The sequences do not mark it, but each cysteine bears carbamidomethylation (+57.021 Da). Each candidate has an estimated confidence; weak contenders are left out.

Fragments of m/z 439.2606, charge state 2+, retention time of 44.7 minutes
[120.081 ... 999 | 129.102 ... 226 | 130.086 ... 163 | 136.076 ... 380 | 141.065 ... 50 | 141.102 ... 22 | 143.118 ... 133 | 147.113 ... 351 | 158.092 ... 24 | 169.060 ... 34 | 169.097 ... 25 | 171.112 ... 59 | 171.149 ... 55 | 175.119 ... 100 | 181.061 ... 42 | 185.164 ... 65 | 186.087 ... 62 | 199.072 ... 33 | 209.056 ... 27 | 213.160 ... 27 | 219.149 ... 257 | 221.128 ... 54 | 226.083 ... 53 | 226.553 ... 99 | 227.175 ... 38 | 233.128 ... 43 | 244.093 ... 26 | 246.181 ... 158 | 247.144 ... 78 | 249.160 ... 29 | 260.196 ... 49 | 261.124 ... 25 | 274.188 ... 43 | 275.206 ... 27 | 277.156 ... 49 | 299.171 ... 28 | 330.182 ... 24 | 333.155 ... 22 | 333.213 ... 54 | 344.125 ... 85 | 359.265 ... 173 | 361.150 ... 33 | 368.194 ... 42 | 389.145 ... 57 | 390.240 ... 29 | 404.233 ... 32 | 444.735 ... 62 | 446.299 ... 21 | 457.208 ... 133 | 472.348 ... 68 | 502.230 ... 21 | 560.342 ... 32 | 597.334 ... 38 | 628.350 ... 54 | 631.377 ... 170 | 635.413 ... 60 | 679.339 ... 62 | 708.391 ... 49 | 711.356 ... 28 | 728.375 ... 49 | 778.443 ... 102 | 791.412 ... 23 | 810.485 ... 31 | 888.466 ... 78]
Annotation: 147.113 is y(1), 246.181 is y(2), 333.213 is y(3), 446.299 is y(4), 560.342 is y(5), 631.377 is y(6), 778.443 is y(7), 247.144 is b(2), 129.102 is y(1)-H2O, 130.086 is y(1)-NH3, 219.149 is a(2), 158.092 is AN-CO internal, 186.087 is AN internal, 299.171 is ANI internal, 333.155 is FAN internal, 120.081 is F immonium
Top hit: VFANISVK
Posterior probability: 99%
Lower-ranked matches: n/a
Calculated monoisotopic mass: 876.5069 Da
Protein's organism: Fervidobacterium pennivorans

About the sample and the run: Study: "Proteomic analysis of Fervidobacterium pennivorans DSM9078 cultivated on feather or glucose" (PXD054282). Sampled organism(s): Fervidobacterium pennivorans DSM 9078. Sample conditions: strain: DSM 9078; genome: CP003260. Protein cleavage by trypsin. Data were collected on Orbitrap Exploris 480.